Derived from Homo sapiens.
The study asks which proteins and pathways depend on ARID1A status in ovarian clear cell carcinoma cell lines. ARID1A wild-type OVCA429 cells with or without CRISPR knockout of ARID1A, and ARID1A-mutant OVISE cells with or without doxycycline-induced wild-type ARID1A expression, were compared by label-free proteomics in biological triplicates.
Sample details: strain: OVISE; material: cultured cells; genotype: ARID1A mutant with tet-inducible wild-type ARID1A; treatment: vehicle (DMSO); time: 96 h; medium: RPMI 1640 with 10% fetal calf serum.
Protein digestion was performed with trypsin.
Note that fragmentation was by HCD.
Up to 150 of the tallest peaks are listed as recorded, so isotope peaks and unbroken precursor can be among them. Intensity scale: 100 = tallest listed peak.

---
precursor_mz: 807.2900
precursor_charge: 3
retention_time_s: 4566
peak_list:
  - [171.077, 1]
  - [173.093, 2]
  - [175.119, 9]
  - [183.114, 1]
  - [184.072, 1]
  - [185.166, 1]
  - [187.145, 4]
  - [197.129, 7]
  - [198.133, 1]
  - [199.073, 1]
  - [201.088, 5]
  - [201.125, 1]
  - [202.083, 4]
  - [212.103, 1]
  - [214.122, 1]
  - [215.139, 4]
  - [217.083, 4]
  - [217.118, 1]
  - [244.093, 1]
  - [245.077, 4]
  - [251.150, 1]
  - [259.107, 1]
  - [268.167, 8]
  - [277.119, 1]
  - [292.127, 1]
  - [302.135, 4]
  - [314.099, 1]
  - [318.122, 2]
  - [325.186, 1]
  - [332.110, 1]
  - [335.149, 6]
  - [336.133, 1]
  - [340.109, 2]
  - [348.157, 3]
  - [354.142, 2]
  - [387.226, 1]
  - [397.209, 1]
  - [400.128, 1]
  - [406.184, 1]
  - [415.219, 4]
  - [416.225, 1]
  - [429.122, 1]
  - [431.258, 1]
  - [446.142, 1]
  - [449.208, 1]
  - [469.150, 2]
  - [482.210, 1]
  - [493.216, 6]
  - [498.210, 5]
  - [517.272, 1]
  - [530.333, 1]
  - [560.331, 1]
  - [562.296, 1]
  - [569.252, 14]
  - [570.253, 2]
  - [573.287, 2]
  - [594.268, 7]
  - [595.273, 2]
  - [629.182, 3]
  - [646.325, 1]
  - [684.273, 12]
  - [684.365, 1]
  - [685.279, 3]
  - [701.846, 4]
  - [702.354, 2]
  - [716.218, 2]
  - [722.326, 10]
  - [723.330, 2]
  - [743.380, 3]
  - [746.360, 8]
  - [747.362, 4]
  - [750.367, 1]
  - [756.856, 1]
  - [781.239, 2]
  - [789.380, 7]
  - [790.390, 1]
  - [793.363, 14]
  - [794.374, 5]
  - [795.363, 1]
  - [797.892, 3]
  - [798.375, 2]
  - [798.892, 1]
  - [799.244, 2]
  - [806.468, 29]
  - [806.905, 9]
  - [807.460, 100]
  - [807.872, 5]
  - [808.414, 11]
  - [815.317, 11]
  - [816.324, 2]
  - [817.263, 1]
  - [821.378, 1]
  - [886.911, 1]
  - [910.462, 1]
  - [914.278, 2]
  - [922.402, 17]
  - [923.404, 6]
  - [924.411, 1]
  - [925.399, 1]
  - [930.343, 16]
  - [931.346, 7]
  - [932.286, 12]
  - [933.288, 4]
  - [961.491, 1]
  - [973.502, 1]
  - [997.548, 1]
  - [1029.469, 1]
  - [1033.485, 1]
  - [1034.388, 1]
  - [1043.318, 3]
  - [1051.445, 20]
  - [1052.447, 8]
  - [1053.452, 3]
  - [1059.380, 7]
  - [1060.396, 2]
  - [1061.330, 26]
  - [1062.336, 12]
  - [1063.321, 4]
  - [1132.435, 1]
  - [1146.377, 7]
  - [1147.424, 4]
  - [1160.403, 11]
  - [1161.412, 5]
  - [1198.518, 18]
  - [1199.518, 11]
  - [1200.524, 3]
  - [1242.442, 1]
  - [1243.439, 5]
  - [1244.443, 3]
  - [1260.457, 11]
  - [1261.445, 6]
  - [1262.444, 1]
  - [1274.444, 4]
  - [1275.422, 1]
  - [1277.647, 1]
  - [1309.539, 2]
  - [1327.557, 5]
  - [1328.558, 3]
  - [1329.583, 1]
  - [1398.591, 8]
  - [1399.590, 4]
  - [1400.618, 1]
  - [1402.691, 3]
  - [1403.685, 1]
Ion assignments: y1 +R at 175.119, y2 +C(+57.02) at 335.149, y3 +Y at 498.210, y4 +A at 569.252, y5 +D at 684.273, y6 +M at 815.317, y7 +D at 930.343, y8 +E at 1059.380, y10 +NS at 1260.457, b2 +(+42.01)-HC(+57.02) at 340.109, b3 +E at 469.150, b4 +C(+57.02) at 629.182, b5 +S at 716.218, b6 +T at 817.263, b7 +D at 932.286, b8 +E at 1061.330, b9 +V at 1160.403, b10 +N at 1274.444, y2-NH3 at 318.122, y10-H2O at 1242.442, y10-NH3 at 1243.439, b6-H2O at 799.244, b6-H2O^2 at 400.128, b7-H2O at 914.278, b8-H2O at 1043.318, SED-H2O internal at 314.099, SED internal at 332.110, y4 M+1 at 570.253, y5 M+1 at 685.279, y6 M+1 at 816.324, y7 M+1 at 931.346, b7 M+1 at 933.288, b8 M+1 at 1062.336, b9 M+1 at 1161.412, y10-NH3 M+1 at 1244.443
Candidate sequences:
1) (+42.01)-HC(+57.02)EC(+57.02)STDEVNSEDMDAYC(+57.02)R: very high, 99%
PTMs: acetylation on the N-terminus, carbamidomethylation on C2, carbamidomethylation on C4 and carbamidomethylation on C18; Elemental formula: C92H138N28O41S4; Precursor error: +1.0 ppm; Intensity explained: 30%; Bonds covered: 17 of 18; Taxon: Homo sapiens